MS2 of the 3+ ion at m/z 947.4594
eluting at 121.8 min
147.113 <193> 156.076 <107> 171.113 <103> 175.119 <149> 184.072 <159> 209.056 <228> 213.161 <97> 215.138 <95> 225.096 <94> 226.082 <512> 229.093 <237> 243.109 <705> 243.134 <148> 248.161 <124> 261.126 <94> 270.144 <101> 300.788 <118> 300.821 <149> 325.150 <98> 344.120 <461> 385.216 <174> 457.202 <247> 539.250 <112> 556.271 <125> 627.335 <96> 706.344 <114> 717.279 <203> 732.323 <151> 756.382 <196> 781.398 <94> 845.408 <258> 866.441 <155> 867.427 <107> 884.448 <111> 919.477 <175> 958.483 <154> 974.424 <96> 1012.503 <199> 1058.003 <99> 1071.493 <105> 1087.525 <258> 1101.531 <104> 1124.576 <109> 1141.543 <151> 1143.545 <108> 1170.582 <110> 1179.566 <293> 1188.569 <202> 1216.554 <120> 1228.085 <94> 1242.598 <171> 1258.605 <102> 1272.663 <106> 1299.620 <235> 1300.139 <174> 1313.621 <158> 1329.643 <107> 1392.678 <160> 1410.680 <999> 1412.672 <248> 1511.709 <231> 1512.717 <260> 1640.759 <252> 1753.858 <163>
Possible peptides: {"NQPGSTLM(+15.99)EILETPATEQQELEHTK": "99%"}
PTMs: oxidation on M8
Formula: C119H194N32O46S
Theoretical neutral mass: 2839.3546 Da
Precursor mass error: +0.6 ppm
Explained intensity: 57%
Bond coverage: 16 of 24
Observed mass: 2839.356 Da
Identified fragments:
1410.680 y12+
243.109 b2+
226.082 b2-NH3+
1512.717 y13+ 13C
1087.525 b10+
1640.759 y14+
1412.672 b13-H2O+
1299.620 y23++
1511.709 y13+
1012.503 y8+
756.382 y6+
147.113 y1+
385.216 y3+
1242.598 y10+
1753.858 y15+
1392.678 y12-H2O+
1313.621 y11+
866.441 y7-H2O+
1141.543 y9+
243.134 internal-EI
248.161 y2+
884.448 y7+
1170.582 y20-NH3++
1329.643 b12+
867.427 y7-NH3+
270.144 internal-TPA
627.335 y5+
974.424 b9+
215.138 internal-TL
225.096 b2-H2O+
261.126 internal-LM(+15.99)

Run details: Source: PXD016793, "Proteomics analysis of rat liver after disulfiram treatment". Sampled organism(s): Rattus norvegicus. Experimental condition: strain: Sprague-Dawley; material: liver; treatment: none (standard diet alone); dose: 0 mg/kg body weight; medium: standard diet; time: 12 weeks. Cleaved with trypsin. For these measurements the instrument was Q Exactive and fragmentation was done by HCD.